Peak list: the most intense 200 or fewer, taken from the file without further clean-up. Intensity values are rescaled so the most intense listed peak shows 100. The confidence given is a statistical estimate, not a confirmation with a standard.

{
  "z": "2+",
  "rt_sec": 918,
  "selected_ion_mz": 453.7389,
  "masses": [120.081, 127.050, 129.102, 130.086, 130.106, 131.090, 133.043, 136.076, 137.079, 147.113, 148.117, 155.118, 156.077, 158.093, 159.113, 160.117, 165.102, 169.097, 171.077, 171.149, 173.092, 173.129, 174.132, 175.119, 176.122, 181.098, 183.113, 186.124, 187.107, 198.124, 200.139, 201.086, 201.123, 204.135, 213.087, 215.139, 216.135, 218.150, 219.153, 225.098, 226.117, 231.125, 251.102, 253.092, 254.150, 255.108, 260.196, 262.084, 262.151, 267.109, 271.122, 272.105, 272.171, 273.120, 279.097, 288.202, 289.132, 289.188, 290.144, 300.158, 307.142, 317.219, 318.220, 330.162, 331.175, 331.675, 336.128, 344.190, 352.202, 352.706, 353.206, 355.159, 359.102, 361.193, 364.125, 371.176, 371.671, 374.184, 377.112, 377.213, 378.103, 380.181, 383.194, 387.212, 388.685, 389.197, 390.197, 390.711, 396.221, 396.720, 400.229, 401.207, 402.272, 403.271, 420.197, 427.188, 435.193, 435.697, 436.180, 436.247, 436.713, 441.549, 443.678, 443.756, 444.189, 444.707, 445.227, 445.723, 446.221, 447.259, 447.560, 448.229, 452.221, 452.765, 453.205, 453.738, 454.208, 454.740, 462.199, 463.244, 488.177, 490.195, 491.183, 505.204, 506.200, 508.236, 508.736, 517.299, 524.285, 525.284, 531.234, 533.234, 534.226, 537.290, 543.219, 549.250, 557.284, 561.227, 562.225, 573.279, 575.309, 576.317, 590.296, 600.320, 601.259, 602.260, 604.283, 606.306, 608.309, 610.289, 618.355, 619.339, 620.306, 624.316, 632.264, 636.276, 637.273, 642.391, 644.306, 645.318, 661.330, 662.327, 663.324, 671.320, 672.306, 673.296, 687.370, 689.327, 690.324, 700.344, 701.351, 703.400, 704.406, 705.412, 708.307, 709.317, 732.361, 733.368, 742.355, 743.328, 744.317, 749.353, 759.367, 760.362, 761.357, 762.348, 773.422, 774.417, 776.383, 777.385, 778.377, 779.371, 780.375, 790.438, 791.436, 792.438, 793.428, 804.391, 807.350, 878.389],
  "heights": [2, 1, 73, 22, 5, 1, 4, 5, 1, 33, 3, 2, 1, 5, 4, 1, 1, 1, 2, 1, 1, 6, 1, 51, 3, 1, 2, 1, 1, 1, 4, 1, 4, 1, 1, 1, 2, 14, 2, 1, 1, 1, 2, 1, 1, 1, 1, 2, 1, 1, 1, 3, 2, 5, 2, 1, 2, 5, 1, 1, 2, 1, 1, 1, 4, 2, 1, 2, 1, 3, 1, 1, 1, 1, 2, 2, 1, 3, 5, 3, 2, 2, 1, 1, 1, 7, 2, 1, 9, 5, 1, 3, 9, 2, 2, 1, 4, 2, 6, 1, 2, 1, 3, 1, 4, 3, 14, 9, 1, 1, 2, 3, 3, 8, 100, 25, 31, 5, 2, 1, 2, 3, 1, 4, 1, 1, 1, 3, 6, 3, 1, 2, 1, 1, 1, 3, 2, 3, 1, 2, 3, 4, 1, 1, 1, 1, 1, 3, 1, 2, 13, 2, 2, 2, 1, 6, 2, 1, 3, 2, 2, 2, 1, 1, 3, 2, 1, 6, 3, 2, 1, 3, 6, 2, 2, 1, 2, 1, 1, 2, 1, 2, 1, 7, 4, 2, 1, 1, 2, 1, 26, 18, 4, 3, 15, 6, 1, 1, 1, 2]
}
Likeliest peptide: KC[Carbamidomethyl]TDLAAK (secure, 99%)
PTMs: carbamidomethylation on C2; Error: -0.9 ppm; Measured neutral mass: 905.463 Da
Annotation: [(129.102, "y1-H2O"), (147.113, "y1"), (778.377, "y7"), (453.738, "prec++"), (130.086, "y1-NH3"), (218.150, "y2"), (445.227, "prec-NH3++"), (618.355, "y6"), (402.272, "y4"), (760.362, "b7"), (689.327, "b6"), (289.188, "y3"), (377.112, "int C[Carbamidomethyl]TD"), (130.106, "y1-H2O M+1"), (201.123, "y2-NH3"), (133.043, "Imm-C(cam)"), (505.204, "b4"), (200.139, "y2-H2O"), (690.324, "b6 M+1"), (490.195, "int C[Carbamidomethyl]TDL"), (272.105, "b2-NH3"), (517.299, "y5"), (148.117, "y1 M+1"), (672.306, "b6-NH3"), (743.328, "b7-NH3"), (289.132, "b2"), (661.330, "a6"), (488.177, "b4-NH3"), (403.271, "y4 M+1"), (219.153, "y2 M+1"), (131.090, "y1-NH3 M+1"), (601.259, "b5-NH3"), (300.158, "int DLA"), (671.320, "b6-H2O"), (359.102, "int C[Carbamidomethyl]TD-H2O"), (271.122, "b2-H2O"), (742.355, "b7-H2O")]

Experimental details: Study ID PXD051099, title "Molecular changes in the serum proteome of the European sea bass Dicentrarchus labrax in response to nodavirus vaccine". The sample was obtained from Dicentrarchus labrax. The study characterises the serum proteome of European sea bass by shotgun proteomics and compares serum from fish vaccinated against red-spotted grouper nervous necrosis nodavirus (RGNNV) with serum from unvaccinated fish. Experimental condition: material: blood serum. Cleavage enzyme: trypsin. Instrument: Orbitrap Exploris 480.